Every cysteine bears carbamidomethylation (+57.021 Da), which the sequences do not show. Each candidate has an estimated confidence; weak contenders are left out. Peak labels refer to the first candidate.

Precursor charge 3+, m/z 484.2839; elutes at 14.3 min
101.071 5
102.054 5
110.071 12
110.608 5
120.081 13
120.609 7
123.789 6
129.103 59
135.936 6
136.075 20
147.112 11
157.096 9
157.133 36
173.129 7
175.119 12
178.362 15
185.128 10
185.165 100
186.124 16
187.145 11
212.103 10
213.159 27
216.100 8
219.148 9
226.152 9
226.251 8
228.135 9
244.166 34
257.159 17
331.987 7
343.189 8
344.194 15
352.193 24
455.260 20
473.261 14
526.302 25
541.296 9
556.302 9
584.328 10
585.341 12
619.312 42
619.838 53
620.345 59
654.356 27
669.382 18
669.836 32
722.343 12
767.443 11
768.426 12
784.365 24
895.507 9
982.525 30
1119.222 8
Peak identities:
* 147.112 = y1
* 244.166 = y2
* 455.260 = y4
* 228.135 = y4++
* 526.302 = y5
* 654.356 = y6
* 767.443 = y7
* 895.507 = y8
* 982.525 = y9
* 584.328 = y11++
* 619.838 = y12++
* 669.382 = y13++
* 213.159 = b2
* 129.103 = y1-H2O
* 226.152 = b5-H2O++
* 185.165 = a2
* 186.124 = internal GK
* 212.103 = internal PN
* 257.159 = internal AGK
* 344.194 = internal KSQ
* 101.071 = imm(Q)
* 620.345 = y12++ isotope
Putative IDs: {"LVAGKSQIQAPNPK": "very high, 99%"}
Modified residues: none
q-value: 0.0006
Protein match: Semenogelin-1 (SEMG1, P04279)
Neutral mass: 1449.830 Da
Order not fixed by the main ion series: G4-K5, P11-N12

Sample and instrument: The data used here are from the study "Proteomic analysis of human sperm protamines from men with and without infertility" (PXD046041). Taxonomy: Homo sapiens. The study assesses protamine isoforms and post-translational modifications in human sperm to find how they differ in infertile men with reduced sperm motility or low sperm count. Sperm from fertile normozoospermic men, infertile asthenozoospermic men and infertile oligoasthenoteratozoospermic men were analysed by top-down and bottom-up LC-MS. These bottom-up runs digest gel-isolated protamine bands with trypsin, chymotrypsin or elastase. The sample: material: sperm; extract: acid-extracted protamines, gel bands of protamine 1 and 2. Proteins were digested with trypsin. Data acquired on Orbitrap Fusion Lumos.